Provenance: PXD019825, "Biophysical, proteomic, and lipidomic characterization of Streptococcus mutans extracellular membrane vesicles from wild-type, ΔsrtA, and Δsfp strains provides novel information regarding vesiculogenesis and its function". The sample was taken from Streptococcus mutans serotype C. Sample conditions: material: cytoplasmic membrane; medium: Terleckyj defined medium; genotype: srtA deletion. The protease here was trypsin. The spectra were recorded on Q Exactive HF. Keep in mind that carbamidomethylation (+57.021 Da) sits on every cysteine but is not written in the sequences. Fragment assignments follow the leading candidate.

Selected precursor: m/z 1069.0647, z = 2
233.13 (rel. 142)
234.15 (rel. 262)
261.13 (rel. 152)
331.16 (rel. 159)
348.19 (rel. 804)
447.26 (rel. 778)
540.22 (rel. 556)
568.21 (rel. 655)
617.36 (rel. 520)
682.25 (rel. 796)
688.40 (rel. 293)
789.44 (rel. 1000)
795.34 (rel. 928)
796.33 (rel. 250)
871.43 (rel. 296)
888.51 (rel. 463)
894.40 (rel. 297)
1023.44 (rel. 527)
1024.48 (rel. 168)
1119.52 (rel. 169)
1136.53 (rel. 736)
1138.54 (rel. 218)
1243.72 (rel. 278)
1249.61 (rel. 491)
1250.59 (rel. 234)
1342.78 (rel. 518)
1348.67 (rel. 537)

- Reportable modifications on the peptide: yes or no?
  The answer is no.

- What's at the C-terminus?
  K (lysine).

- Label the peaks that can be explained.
  234.15 -> y2, 348.19 -> y3, 447.26 -> y4, 617.36 -> y6, 688.40 -> y7, 789.44 -> y8, 888.51 -> y9, 1243.72 -> y12, 1342.78 -> y13, 568.21 -> b5, 682.25 -> b6, 795.34 -> b7, 894.40 -> b8, 1023.44 -> b9, 1136.53 -> b10, 1249.61 -> b11, 1348.67 -> b12, 331.16 -> y3-NH3, 1119.52 -> b10-NH3

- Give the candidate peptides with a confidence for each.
  SNDNHNIVELLVTAGIVNSK
P(correct): 99%

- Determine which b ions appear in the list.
  b5, b6, b7, b8, b9, b10, b11 and b12.